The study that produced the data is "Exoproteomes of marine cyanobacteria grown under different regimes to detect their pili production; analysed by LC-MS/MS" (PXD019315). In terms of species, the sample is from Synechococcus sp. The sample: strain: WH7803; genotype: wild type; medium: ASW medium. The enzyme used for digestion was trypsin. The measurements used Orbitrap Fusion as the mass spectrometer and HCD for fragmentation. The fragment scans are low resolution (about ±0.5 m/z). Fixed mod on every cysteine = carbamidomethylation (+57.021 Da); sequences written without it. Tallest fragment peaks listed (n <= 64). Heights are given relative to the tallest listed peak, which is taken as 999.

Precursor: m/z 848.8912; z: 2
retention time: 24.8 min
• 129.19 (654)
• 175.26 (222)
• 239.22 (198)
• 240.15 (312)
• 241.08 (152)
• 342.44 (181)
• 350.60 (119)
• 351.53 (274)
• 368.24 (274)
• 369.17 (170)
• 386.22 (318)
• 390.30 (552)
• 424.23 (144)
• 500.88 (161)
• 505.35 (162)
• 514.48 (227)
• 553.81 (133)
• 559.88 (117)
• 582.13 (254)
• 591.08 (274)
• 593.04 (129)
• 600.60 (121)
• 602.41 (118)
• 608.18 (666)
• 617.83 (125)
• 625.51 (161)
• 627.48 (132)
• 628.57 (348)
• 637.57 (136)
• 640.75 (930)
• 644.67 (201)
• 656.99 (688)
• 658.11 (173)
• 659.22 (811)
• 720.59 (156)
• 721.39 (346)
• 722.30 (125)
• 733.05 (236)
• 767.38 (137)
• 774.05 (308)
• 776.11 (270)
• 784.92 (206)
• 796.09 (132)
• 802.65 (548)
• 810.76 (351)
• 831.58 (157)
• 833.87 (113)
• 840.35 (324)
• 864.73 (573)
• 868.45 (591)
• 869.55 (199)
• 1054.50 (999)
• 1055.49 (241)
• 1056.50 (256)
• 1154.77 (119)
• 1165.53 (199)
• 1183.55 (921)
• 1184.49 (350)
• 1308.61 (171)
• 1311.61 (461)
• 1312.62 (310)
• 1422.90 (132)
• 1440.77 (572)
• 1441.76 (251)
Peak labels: {"175.26": "y1", "390.30": "y3", "505.35": "y4", "721.39": "y6", "868.45": "y7", "1054.50": "y9", "1183.55": "y10", "1311.61": "y11", "1440.77": "y12", "784.92": "y13^2", "386.22": "b3", "514.48": "b4", "1165.53": "y10-H2O", "239.22": "b2-H2O", "240.15": "b2-NH3", "368.24": "b3-H2O", "625.51": "b5-H2O", "840.35": "precursor-H2O^2", "722.30": "y6 M+1", "869.55": "y7 M+1", "1055.49": "y9 M+1", "1184.49": "y10 M+1", "1312.62": "y11 M+1", "1441.76": "y12 M+1"}
Peptide: KQEKEGEFSEDQSR
ID confidence: 99%
Chemical formula: C69H109N21O29
Error: -1.3 ppm
Matched intensity: 44%
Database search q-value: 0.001
Neutral mass: 1695.768 Da
Residues the ladder does not order: G6-E7, S9-E10, Q12-S13